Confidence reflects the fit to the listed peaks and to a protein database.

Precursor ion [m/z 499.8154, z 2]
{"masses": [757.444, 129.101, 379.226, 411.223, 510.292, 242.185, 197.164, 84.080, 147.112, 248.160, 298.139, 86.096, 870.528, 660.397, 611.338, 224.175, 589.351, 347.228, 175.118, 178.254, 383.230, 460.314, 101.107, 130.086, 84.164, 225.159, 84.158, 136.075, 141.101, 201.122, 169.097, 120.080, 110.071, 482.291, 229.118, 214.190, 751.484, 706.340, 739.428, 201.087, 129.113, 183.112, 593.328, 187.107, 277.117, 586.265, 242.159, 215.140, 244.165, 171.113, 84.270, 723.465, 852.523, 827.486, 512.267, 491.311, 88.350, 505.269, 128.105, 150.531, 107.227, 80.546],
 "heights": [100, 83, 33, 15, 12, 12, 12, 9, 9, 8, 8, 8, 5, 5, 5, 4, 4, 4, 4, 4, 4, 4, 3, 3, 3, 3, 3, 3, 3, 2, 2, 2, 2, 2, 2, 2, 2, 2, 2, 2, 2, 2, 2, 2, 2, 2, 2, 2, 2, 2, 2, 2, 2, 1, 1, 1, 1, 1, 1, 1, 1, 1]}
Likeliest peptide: KIPAEIVTK (prob. 99%)
PTMs: none; Molecular formula: C46H83N11O13; Calculated monoisotopic mass: 997.6172 Da; Precursor mass error: -0.9 ppm; Bond coverage: 8 of 8; Order not shown by the fragments: none
Peak identities:
  84.08 imm K-NH3
  86.10 imm L/I
  101.11 a1
  129.10 y1-H2O
  130.09 y1-NH3
  141.10 internal-PA-CO
  147.11 y1
  169.10 internal-PA
  183.11 internal-VT-H2O
  201.09 internal-AE
  201.12 internal-VT
  214.19 a2
  224.18 b2-H2O
  225.16 b2-NH3
  242.19 b2
  248.16 y2
  298.14 internal-PAE
  347.23 y3
  379.23 y7++
  411.22 internal-IPAE
  460.31 y4
  510.29 internal-PAEIV
  589.35 y5
  611.34 internal-PAEIVT
  660.40 y6
  739.43 y7-H2O
  757.44 y7
  852.52 b8
  870.53 y8

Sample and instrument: Sample details: organism: Saccharomyces cerevisiae. Protease: trypsin. Fragmented by HCD.